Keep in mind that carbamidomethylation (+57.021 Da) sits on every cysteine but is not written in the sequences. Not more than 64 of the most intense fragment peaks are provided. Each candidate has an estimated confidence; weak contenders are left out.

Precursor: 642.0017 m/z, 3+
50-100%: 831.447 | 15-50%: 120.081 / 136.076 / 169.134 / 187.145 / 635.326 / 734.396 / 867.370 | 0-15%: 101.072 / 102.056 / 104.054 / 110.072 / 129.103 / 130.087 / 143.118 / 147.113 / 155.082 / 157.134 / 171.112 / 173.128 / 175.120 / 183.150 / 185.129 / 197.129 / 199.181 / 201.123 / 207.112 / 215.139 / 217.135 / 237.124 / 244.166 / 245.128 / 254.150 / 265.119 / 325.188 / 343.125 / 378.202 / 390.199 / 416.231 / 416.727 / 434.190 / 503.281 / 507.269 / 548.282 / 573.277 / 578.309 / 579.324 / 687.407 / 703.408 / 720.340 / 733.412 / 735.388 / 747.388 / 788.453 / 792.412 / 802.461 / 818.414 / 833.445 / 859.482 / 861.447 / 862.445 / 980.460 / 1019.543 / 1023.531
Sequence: LAMQEFM[Oxidation]ILPVGAANFR
Estimated confidence: highly likely
Modified residues: oxidation on M7; Error: +4.5 ppm; Matched intensity: 55%; Precursor neutral mass: 1922.983 Da
Annotation: 101.07 -> immonium Q, 102.06 -> immonium E, 104.05 -> immonium M, 120.08 -> immonium F, 157.13 -> a2+, 169.13 -> PV-CO internal, 175.12 -> y1+, 185.13 -> b2+, 197.13 -> PV internal, 254.15 -> PVG internal, 325.19 -> PVGA internal, 416.23 -> y8++, 507.27 -> y4+, 573.28 -> b5+, 578.31 -> y5+, 635.33 -> y6+, 720.34 -> b6+, 734.40 -> y7+, 831.45 -> y8+, 867.37 -> b7+, 980.46 -> b8+

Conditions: Organism of origin: Homo sapiens. Recorded for this sample: material: cell line; strain: IGROV1CP. Proteins were digested with trypsin. Precursors were fragmented using HCD.